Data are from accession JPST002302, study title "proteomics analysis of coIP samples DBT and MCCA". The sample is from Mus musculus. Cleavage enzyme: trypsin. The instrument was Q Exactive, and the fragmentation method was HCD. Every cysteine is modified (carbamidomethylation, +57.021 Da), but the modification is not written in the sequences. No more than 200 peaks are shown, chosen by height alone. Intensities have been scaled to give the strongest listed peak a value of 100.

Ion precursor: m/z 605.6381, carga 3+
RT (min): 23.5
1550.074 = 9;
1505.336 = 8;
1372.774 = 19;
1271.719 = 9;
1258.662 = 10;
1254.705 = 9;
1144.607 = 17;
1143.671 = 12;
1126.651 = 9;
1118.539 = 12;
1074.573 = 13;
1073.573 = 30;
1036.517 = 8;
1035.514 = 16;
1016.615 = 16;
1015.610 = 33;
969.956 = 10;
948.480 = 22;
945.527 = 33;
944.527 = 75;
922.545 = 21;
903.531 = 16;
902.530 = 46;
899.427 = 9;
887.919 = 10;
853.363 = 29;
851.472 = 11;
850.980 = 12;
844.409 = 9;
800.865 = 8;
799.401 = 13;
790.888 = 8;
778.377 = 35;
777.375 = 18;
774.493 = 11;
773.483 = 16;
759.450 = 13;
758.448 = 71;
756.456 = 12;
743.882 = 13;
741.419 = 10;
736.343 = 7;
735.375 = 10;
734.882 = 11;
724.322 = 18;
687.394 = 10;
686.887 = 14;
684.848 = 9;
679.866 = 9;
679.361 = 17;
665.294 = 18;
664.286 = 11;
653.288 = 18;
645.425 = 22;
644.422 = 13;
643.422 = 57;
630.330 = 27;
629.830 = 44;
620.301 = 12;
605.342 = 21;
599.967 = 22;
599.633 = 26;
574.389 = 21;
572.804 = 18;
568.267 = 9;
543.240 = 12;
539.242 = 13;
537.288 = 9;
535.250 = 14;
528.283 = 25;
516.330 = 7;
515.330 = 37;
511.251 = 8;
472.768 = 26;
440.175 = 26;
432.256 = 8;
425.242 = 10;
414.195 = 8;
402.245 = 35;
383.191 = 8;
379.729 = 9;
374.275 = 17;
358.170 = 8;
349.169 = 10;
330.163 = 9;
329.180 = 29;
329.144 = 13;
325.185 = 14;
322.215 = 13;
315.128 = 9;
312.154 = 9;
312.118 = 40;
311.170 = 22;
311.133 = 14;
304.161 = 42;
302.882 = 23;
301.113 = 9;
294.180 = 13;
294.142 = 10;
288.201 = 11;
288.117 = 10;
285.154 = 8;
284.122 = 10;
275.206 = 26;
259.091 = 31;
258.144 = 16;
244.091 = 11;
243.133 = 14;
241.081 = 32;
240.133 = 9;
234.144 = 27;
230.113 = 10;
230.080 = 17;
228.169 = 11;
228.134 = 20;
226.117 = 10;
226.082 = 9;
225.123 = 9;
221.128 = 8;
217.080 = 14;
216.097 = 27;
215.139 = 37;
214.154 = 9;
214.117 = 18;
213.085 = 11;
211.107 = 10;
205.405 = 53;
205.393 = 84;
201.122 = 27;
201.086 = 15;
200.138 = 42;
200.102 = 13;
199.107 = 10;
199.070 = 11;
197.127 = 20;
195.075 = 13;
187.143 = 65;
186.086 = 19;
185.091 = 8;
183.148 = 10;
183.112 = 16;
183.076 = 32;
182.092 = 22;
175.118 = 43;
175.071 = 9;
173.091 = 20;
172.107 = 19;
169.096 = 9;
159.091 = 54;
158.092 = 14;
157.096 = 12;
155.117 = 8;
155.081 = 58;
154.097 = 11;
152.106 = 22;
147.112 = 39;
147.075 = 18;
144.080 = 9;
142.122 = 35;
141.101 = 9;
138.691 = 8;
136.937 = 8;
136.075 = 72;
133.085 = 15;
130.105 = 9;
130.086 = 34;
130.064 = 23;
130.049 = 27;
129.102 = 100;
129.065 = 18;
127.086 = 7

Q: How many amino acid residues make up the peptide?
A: 15 residues long.

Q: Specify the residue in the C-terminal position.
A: R, arginine.

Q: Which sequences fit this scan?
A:
#1 QAEEVNAEWDKLNLR	99%

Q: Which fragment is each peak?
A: 158.092 y1-NH3, 159.091 Imm-W, 172.107 a2, 175.118 y1, 182.092 b2-H2O, 183.076 b2-NH3, 200.102 b2, 285.154 VNA internal, 288.201 y2, 311.133 b3-H2O, 312.118 b3-NH3, 315.128 NAE internal, 322.215 y5++, 329.144 b3, 379.729 y6++, 402.245 y3, 414.195 EVNA internal, 440.175 b4-H2O, 472.768 y7++, 515.330 y4, 516.330 y4 isotope, 528.283 y8-H2O++, 537.288 y8++, 539.242 b5-H2O, 572.804 y9++, 599.633 precursor-H2O+++, 599.967 precursor-H2O+++ isotope, 629.830 y10++, 630.330 y10++ isotope, 643.422 y5, 644.422 y5 isotope, 653.288 b6-H2O, 679.361 y11++, 679.866 y11++ isotope, 724.322 b7-H2O, 734.882 y12-H2O++, 741.419 y6-NH3, 743.882 y12++, 758.448 y6, 759.450 y6 isotope, 799.401 y13-H2O++, 853.363 b8-H2O, 944.527 y7, 945.527 y7 isotope, 1073.573 y8, 1074.573 y8 isotope, 1144.607 y9

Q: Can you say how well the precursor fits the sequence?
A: Error in ppm: -1.9 (calculated m/z 605.6392).

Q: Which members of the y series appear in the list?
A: y1, y2, y3, y4, y5, y6, y7, y8, y9, y10, y11 and y12.